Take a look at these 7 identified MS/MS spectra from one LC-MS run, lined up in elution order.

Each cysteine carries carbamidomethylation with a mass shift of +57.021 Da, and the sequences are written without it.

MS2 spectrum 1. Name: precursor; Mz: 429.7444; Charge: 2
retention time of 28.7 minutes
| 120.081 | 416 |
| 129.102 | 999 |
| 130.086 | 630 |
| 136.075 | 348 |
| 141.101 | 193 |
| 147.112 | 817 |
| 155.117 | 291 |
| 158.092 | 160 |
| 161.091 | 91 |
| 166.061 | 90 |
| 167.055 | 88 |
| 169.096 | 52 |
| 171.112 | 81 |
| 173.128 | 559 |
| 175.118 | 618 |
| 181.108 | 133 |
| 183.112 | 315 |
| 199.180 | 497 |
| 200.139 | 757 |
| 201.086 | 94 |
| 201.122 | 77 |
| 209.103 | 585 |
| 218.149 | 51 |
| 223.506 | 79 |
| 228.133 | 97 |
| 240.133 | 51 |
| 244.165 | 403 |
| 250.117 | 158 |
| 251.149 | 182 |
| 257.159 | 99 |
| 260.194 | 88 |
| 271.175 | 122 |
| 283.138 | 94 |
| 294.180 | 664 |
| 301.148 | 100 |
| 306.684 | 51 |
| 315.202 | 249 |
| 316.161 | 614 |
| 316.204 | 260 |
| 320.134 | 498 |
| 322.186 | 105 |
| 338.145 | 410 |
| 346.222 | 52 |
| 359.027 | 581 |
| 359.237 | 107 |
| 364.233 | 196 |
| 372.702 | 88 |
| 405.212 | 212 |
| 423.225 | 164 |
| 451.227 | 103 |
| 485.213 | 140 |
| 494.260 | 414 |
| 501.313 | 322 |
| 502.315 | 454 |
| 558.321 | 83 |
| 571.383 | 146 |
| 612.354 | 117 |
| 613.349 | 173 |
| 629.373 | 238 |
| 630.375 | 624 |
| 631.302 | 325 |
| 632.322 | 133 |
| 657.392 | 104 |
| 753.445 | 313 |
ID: LLHAEFK with an M+1 precursor
Certainty: probable, 90%
PTMs: none
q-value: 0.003
Protein match: S phase cyclin A-associated protein in the ER (Scaper, F8VQ70)
Protein's organism: Mus musculus
Observed mass: 857.474 Da (M+1 peak)
What each peak is: imm. F = 120.081, y1-H2O = 129.102, y1-NH3 = 130.086, y1 = 147.112, a2 = 199.180, y2 = 294.180, y5²⁺ = 316.161, int. HAE-H2O = 320.134, int. LHA = 322.186, int. HAE = 338.145, b3-H2O = 346.222, b3 = 364.233, y6²⁺ = 372.702, y3-H2O = 405.212, y3 = 423.225, int. LHAE = 451.227, int. HAEF = 485.213, y4 = 494.260

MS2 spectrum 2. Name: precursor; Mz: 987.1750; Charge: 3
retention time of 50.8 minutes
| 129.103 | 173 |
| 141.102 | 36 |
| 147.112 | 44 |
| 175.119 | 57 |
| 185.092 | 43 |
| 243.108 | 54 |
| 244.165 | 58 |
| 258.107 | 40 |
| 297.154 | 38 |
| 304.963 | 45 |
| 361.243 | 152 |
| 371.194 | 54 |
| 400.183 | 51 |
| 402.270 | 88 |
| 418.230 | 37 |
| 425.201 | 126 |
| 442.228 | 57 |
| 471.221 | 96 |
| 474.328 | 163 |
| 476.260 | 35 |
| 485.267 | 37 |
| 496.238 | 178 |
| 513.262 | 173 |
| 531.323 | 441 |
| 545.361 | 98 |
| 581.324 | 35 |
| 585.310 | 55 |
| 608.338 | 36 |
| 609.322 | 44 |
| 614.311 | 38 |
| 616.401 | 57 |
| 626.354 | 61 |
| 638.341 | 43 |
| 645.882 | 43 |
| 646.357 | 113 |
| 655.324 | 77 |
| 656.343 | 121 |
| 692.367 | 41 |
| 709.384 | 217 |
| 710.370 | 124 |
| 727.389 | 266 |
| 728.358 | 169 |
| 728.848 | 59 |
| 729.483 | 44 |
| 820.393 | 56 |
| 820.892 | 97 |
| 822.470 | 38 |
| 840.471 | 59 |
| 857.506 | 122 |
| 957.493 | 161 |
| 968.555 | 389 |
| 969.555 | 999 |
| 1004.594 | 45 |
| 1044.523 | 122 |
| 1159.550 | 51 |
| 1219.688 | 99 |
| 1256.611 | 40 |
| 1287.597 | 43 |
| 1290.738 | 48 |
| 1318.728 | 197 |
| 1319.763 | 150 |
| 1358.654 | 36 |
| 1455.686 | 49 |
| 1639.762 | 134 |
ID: KLPQHLSTVGTGVPSPAQDSPEAELSSPK with an M+2 precursor
Certainty: probable, 90%
PTMs: none
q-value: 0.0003
Protein match: La ribonucleoprotein 1B (Larp1b, F6U5V1)
Protein's organism: Mus musculus
Observed mass: 2958.503 Da (M+2 peak)
What each peak is: y1-H2O = 129.103, y1 = 147.112, y2 = 244.165, int. PAQ = 297.154, y4 = 418.230, int. LPQH = 476.260, y5 = 531.323, y14²⁺ = 728.358, y16²⁺ = 820.393, y16²⁺ iso1 = 820.892, y9 = 957.493, b9 = 1004.594, y10 = 1044.523, y11 = 1159.550, b12 = 1219.688, y12 = 1287.597, b13 = 1318.728, y13 = 1358.654, y14 = 1455.686, y16 = 1639.762

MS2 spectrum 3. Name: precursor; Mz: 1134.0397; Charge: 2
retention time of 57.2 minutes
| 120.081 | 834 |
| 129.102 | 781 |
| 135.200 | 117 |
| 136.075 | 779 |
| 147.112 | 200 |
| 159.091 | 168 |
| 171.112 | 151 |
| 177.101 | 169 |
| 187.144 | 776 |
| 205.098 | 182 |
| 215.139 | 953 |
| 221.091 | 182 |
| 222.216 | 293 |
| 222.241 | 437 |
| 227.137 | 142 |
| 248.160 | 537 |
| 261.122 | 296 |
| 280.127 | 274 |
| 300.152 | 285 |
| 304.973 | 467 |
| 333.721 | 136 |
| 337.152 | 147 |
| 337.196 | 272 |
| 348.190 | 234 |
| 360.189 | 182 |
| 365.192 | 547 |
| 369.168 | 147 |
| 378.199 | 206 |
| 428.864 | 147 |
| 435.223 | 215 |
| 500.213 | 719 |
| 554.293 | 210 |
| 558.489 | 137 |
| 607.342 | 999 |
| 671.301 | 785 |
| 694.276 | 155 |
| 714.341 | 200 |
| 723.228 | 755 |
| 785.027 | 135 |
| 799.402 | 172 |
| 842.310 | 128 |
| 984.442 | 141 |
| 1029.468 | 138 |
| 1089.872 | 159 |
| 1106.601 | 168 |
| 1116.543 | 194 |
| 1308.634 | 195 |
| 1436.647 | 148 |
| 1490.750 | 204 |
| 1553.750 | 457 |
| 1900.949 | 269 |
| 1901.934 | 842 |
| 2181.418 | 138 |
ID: LGEMWNNLSDNEKQPYVTK with an M+1 precursor
Certainty: probable, 90%
PTMs: none
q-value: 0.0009
Protein match: High mobility group protein B3 (Hmgb3, O54879)
Protein's organism: Mus musculus
Observed mass: 2266.065 Da (M+1 peak)
What each peak is: y1-H2O = 129.102, imm. Y = 136.075, y1 = 147.112, imm. W = 159.091, b2 = 171.112, y2 = 248.160, b3 = 300.152, y5 = 607.342, y11 = 1308.634

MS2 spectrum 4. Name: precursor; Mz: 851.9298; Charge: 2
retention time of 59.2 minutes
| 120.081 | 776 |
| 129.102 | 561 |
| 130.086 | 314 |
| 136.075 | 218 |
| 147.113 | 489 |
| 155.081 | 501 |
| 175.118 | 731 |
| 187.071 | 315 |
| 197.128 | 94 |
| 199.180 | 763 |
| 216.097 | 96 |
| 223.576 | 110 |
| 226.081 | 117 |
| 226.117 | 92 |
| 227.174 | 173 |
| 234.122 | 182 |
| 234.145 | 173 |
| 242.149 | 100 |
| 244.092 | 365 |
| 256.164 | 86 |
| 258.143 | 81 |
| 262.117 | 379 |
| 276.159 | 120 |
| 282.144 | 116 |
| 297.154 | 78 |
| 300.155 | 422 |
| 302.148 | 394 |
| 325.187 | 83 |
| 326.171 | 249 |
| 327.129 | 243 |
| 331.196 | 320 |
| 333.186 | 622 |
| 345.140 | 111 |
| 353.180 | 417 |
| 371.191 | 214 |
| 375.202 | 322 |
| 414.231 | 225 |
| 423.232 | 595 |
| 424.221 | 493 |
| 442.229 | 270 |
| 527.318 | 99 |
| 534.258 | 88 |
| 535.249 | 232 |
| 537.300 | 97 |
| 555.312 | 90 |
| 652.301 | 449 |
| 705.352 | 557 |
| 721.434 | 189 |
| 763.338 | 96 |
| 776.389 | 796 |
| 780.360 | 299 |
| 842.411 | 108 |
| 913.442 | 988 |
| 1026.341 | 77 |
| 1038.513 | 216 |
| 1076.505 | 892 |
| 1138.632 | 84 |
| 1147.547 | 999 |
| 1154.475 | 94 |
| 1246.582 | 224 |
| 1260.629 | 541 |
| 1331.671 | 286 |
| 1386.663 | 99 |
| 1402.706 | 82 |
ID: EGLAALAYHAGLSDSAR with an M+1 precursor
Certainty: confident, 99%
PTMs: none
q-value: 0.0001
Protein match: RecQ-like DNA helicase BLM (Blm, O88700)
Protein's organism: Mus musculus
Observed mass: 1701.845 Da (M+1 peak)
What each peak is: imm. Y = 136.075, y1 = 175.118, b2 = 187.071, int. GLA = 242.149, int. LAA = 256.164, int. GLS = 258.143, b3-H2O = 282.144, b3 = 300.155, y3 = 333.186, b4-H2O = 353.180, b4 = 371.191, a5 = 414.231, b5-H2O = 424.221, b5 = 442.229, a6 = 527.318, y5 = 535.249, b6-H2O = 537.300, b6 = 555.312, y7 = 705.352, y8 = 776.389, y9 = 913.442, y10 = 1076.505, y11 = 1147.547, y12 = 1260.629, y13 = 1331.671, y14 = 1402.706

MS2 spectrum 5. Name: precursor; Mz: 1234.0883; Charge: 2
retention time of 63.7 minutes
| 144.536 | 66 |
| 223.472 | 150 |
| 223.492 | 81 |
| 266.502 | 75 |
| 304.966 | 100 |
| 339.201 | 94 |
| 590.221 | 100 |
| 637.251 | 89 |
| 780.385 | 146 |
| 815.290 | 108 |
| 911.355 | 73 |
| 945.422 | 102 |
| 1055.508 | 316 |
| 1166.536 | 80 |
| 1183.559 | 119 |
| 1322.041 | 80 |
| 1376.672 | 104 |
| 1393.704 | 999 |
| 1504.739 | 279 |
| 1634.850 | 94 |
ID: MTQNDNQLQPIQFQYQDNIK with an M+1 precursor
Certainty: probable, 90%
PTMs: none
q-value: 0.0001
Protein match: Chromosome-associated kinesin KIF4 (Kif4, P33174)
Protein's organism: Mus musculus
Observed mass: 2466.162 Da (M+1 peak)
What each peak is: int. LQP = 339.201, b5 = 590.221, y6 = 780.385, b7-NH3 = 815.290, y8 = 1055.508, y9-NH3 = 1166.536, y9 = 1183.559, y11-NH3 = 1376.672, y11 = 1393.704, y12-NH3 = 1504.739, y13 = 1634.850

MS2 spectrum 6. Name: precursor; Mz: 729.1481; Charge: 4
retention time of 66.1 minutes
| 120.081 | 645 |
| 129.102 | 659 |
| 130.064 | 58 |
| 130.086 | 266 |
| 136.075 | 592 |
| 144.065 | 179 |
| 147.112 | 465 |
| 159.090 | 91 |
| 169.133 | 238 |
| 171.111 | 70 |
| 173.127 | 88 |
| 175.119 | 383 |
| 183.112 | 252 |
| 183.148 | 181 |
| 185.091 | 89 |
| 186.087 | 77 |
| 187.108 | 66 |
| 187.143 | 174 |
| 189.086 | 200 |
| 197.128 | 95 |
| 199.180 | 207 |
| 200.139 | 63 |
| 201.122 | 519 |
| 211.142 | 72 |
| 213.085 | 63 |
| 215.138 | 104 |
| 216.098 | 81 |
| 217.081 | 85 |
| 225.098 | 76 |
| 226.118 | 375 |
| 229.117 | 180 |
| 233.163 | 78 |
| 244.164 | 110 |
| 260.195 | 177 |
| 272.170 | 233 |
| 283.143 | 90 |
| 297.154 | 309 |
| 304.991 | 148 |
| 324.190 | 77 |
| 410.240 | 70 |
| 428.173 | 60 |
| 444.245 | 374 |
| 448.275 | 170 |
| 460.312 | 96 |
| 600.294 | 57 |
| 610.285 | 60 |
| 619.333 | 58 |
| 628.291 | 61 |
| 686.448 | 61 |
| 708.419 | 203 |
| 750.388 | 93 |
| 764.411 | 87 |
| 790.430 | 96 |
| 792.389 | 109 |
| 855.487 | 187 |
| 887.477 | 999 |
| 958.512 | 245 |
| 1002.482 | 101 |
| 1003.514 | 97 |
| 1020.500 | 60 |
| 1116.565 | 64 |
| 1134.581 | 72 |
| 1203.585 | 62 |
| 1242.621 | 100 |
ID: EVLPIHSEDISKPVPQALAPSDQSLLK with an M+2 precursor
Certainty: probable, 90%
PTMs: none
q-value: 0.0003
Protein match: PHD and RING finger domain-containing protein 1 (Phrf1, A6H619)
Protein's organism: Mus musculus
Observed mass: 2912.563 Da (M+2 peak)
What each peak is: y1-H2O = 129.102, y1-NH3 = 130.086, y1 = 147.112, y3²⁺ = 187.143, a2 = 201.122, b2 = 229.117, y2 = 260.195, int. PQA = 297.154, b3-H2O = 324.190, int. PQAL = 410.240, int. PSDQ = 428.173, y8²⁺ = 444.245, y4 = 460.312, int. PSDQSL = 628.291, b14-NH3²⁺ = 764.411, y7 = 790.430, y8 = 887.477, y9 = 958.512, b9-H2O = 1002.482, b9 = 1020.500

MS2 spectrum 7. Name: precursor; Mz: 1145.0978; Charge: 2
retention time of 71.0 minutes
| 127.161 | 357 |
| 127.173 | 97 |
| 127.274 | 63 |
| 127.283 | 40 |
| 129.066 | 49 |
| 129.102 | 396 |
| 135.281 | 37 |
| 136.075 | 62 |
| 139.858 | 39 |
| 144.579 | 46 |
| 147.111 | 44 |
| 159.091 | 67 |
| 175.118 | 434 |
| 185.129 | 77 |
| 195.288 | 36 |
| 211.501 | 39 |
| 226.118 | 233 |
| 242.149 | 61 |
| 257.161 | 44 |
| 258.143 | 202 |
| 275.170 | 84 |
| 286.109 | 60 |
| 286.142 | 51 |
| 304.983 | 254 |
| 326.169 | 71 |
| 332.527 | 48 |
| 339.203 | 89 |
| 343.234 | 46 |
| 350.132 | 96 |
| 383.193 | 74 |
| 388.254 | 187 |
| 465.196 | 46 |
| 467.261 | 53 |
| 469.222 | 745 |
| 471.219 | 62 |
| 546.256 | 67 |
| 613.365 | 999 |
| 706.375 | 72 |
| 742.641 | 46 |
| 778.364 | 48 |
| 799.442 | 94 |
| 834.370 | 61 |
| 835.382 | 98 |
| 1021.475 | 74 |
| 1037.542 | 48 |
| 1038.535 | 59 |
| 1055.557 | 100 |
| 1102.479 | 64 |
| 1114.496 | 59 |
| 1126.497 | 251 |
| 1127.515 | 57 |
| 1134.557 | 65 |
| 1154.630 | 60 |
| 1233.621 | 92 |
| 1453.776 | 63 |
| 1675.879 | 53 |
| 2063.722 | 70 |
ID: KITFTDEGELVQQWPQIQK with an M+1 precursor
Certainty: confident, 99%
PTMs: none
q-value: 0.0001
Protein match: Probable ATP-dependent RNA helicase DDX10 (Ddx10, Q80Y44)
Protein's organism: Mus musculus
Observed mass: 2288.181 Da (M+1 peak)
What each peak is: y1-H2O = 129.102, y1 = 147.111, imm. W = 159.091, y2-H2O = 257.161, y2-NH3 = 258.143, y2 = 275.170, int. PQI = 339.203, b3 = 343.234, y3 = 388.254, int. TFTD = 465.196, int. PQIQ = 467.261, y5 = 613.365, b6 = 706.375, y6 = 799.442, b9 = 1021.475, y8-NH3 = 1038.535, y8 = 1055.557, b10 = 1134.557, y9 = 1154.630, b11 = 1233.621, y12 = 1453.776

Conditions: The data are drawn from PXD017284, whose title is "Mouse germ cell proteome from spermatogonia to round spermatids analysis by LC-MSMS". Sample organism: Mus musculus. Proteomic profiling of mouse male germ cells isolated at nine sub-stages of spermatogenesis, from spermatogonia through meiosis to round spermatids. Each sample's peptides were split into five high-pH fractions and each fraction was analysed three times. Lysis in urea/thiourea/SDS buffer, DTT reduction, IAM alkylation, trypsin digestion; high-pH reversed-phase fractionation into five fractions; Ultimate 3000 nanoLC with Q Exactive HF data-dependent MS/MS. Digested with trypsin. Data were collected with HCD fragmentation on Q Exactive HF.